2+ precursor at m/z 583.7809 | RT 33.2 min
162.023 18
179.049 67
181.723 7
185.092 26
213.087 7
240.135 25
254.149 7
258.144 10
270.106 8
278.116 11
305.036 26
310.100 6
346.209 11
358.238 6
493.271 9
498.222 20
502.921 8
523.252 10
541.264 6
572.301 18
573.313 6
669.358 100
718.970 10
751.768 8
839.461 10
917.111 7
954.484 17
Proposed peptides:
1. DPGVEM(+15.99)TVFR - 90%
Calculated monoisotopic mass: 1165.5438 Da
Precursor error: +3.0 ppm
Share of listed intensity explained: 17%
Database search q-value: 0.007
Residues whose order the peaks leave open: D1-P2, V4-E5, M6-R10
Peak assignments: 954.484 y8+, 213.087 b2+, 270.106 b3+, 498.222 b5+, 185.092 a2+

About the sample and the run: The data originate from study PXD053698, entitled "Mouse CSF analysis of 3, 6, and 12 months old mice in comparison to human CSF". Organisms in this study: Homo sapiens and Mus musculus. Sample details: clinical group: no history of neurological disease; material: cerebrospinal fluid. Enzyme: trypsin. Fragment spectra were generated by HCD and measured on Q Exactive.